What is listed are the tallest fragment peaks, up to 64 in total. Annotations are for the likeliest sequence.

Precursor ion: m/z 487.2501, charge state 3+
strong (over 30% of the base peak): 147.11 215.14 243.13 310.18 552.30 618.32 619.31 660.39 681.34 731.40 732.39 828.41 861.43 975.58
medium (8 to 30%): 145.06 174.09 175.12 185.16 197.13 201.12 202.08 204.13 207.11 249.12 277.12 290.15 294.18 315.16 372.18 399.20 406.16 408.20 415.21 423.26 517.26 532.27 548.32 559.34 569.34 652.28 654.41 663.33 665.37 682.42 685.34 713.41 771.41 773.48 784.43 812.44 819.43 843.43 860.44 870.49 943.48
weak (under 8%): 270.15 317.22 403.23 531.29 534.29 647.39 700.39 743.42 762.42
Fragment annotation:
147.11	y1+
204.13	y2+
517.26	y5+
665.37	b6+
812.44	b7+
943.48	b8+
315.16	y3-H2O+
Ranking:
#1 [+26.0157]-ISNRPAFMPSEGK | 20%
#2 [+26.0157]-LSNRPAFMPSEGK | 20%
The sequence fits with Ile and with Leu.

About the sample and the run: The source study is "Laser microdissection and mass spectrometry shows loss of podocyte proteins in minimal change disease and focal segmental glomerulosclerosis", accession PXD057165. The sample comes from Homo sapiens. Observational proteomic study comparing podocyte proteins in laser-microdissected glomeruli from kidney biopsies of adults with minimal change disease and primary focal segmental glomerulosclerosis against membranous nephropathy (proteinuric control) and time-zero kidney transplant biopsies (nonproteinuric control). Each case was processed and analysed separately by label-free LC-MS/MS. The sample: material: kidney glomeruli (laser-microdissected, FFPE biopsy); clinical group: control (time zero kidney transplant). Protease for the digest: trypsin. Spectra from Q Exactive.